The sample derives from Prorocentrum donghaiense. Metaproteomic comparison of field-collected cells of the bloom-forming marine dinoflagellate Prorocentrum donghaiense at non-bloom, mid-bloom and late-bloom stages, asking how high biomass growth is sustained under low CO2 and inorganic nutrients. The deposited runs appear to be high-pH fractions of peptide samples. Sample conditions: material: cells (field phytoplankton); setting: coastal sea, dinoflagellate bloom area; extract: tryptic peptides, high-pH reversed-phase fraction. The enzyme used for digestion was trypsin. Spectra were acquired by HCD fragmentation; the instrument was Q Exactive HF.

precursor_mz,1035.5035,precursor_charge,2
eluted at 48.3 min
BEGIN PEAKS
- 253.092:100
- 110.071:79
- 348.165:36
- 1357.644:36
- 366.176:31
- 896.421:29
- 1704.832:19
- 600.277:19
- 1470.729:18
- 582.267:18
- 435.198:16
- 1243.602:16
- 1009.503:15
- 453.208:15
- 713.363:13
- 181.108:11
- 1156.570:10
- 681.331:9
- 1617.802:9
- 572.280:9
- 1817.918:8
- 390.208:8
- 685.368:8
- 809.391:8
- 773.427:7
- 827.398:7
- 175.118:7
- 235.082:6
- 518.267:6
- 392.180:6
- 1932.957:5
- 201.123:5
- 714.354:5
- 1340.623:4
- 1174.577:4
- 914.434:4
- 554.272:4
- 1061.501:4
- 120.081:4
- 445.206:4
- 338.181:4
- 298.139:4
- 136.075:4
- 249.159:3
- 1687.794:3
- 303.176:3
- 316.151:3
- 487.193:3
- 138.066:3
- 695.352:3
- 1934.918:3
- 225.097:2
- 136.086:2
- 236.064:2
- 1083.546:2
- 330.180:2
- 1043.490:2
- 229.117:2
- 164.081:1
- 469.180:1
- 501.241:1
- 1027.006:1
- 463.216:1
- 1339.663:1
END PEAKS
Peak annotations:
y1 175.12
y3 303.18
y4 390.21
y5 518.27
y6 681.33
y7 809.39
y9 1009.50
y10 1156.57
y11 1243.60
y12 1357.64
y13 1470.73
y14 1617.80
y15 1704.83
y16 1817.92
b2 253.09
b3 366.18
b4 453.21
b5 600.28
b6 713.36
b7 827.40
b8 914.43
b9 1061.50
y5-NH3 501.24
y12-NH3 1340.62
y15-NH3 1687.79
b2-H2O 235.08
b3-H2O 348.17
b4-H2O 435.20
b5-H2O 582.27
b8-H2O 896.42
b9-H2O 1043.49
b10-NH3++ 572.28
a2 225.10
a3 338.18
a6 685.37
internal IS 201.12
internal DI 229.12
internal DIS-H2O 298.14
internal DIS 316.15
internal DISF 463.22
immonium H 110.07
immonium F 120.08
immonium Y 136.08
ID: HDISFLNSFVTQYQSGAR (prob. 99%)
Elemental formula: C92H136N26O29
Theoretical neutral mass: 2068.9967 Da
Precursor mass error: -2.0 ppm
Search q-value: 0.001
Source protein: Uncharacterized protein (PCOR1329_LOCUS79870, A0ABN9XVY5)
Neutral mass: 2068.992 Da